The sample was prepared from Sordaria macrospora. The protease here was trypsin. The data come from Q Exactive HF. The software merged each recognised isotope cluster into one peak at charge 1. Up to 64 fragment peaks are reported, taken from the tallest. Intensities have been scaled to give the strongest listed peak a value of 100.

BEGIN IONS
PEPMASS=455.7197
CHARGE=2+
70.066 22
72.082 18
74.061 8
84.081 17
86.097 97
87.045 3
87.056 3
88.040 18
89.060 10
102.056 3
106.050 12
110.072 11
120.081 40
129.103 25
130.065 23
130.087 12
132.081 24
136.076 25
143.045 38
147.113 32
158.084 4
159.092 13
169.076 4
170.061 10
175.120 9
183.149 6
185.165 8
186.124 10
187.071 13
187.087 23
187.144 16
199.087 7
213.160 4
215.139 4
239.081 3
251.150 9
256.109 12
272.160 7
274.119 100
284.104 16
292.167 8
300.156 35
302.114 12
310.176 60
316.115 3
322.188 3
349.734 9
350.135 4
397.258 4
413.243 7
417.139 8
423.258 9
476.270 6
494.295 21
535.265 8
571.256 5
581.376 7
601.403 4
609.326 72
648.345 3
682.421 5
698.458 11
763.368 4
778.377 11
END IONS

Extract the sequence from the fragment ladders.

The neutral mass is 909.425 Da for the 2+ precursor at m/z 455.7197.

y series from the C-terminal end, starting value H2O + H+ (19.018):
y1 147.113: +128.095 = K
y2 310.176: +163.063 = Y
y3 423.258: +113.082 = L/I
y4 494.295: +71.037 = A
y5 609.326: +115.031 = D
From the last y ion up to MH+: 301.11 = maybe D + W; order not shown

b ions read from the N-terminal end; the starting point is a proton (1.007):
b2 302.114: +301.107 = maybe D + W; order not shown
b3 417.139: +115.025 = D

Reading, N- to C-terminus: [301.107]DALYK (unresolved stretches are given as masses). L is written for L/I.

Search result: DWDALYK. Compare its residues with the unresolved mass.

DW weighs 301.106, for the gap of 301.107.
Whole peptide: calculated 909.423 Da, measured 909.425.

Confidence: very high
Peak annotations: K-NH3 immonium = 84.081; L/I immonium = 86.097; a1 = 88.040; y1-H2O = 129.103; y1-NH3 = 130.087; Y immonium = 136.076; y1 = 147.113; W immonium = 159.092; internal DA = 187.071; a2 = 274.119; b2-H2O = 284.104; y2-H2O = 292.167; internal DAL = 300.156; b2 = 302.114; y2 = 310.176; b3 = 417.139; y3 = 423.258; y4 = 494.295; y5 = 609.326; y6-NH3 = 778.377